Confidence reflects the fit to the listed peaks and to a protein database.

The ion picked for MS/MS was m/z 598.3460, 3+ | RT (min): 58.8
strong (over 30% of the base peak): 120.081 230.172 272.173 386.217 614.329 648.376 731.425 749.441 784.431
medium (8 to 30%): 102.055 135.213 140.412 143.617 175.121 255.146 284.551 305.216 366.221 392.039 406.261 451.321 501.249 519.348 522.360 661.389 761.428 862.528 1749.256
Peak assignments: Imm-E = 102.055; Imm-F = 120.081; y1 = 175.121; y2-NH3 = 255.146; y2 = 272.173; whole tag = 305.216; y3 = 386.217; b1 = 406.261; y4 = 501.249; b2 = 519.348; y5 = 614.329; b4-H2O = 731.425; b4 = 749.441; y7 = 784.431; b5 = 862.528
Call: [+304.2071]-TLETIFGIIDNPR - high, 99%
Molecular formula: C75[13C]7H134N18[15N]2O24
Calculated mass: 1792.0055 Da
Share of listed intensity explained: 67%
Backbone bonds with an ion: 10 of 12
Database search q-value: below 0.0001
Residues the ladder does not order: E3-T4, G7-I8

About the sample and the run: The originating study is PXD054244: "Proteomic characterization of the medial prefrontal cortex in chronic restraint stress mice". The biological source of the sample is Mus musculus. Sample details: material: medial prefrontal cortex. Cleaved with trypsin. These spectra were measured on Orbitrap Fusion Lumos.